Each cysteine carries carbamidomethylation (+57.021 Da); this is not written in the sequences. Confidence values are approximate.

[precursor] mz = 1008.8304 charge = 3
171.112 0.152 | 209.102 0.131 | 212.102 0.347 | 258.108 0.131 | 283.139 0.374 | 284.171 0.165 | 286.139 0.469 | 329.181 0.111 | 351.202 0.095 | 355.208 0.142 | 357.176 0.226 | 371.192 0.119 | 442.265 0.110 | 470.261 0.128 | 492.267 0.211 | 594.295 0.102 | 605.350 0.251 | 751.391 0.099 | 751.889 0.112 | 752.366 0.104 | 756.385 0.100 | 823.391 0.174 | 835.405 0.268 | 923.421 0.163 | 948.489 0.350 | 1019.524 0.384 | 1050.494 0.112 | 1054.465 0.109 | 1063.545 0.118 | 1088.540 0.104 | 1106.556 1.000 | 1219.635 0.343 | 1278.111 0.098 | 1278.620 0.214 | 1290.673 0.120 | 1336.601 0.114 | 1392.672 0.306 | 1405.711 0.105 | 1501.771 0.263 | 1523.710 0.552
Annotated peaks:
  1106.556 y10
  1523.710 b15
  286.139 b3
  1019.524 y9
  283.139 int(PNA)
  948.489 y8
  212.102 int(PN)
  1219.635 y11
  1392.672 b14
  835.405 y7
  1501.771 y14
  605.350 y5
  357.176 b4
  1278.620 y24^2+ 13C
  492.267 y4
  284.171 y2
  923.421 y17-NH3^2+
  171.112 b2
  355.208 y3
  258.108 int(ADA)
  209.102 int(AH)
  470.261 b5
  1290.673 y12
  371.192 int(ADAL)
  1063.545 b11
  751.889 y14^2+ 13C
  329.181 a4
  442.265 a5
  1088.540 y10-H2O
  756.385 b8
  751.391 y14^2+
  1278.111 y24^2+
Best candidate: VADALTNAVAHVDDMPNALSALS(+27.99)DLHAHK [very likely]
Mods: formylation on S23 | Calculated monoisotopic mass: 3023.4771 Da | Precursor error: -2.5 ppm | Cleavages seen: 18 of 28 | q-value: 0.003 | Source protein: Hemoglobin subunit alpha (HBA1, P69905) | Residues: 63-91 | Species: Homo sapiens | Observed mass: 3023.469 Da | Residues the ladder does not order: V1-A2, T6-A8, V9-H11, V12-D14, P16-N17, S23-D24, H28-K29

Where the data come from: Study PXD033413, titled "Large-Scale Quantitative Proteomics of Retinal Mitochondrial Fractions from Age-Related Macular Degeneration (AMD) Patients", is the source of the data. The sample originates from Homo sapiens. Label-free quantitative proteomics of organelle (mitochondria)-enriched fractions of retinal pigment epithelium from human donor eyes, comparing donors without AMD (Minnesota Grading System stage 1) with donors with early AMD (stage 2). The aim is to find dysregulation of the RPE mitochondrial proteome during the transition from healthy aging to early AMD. Sample conditions: material: retinal pigment epithelium, organelle-enriched fraction; clinical group: no AMD (Minnesota Grading System stage 1). The protein sample was treated with trypsin for digestion. The experiment used Orbitrap Fusion Lumos as its mass spectrometer.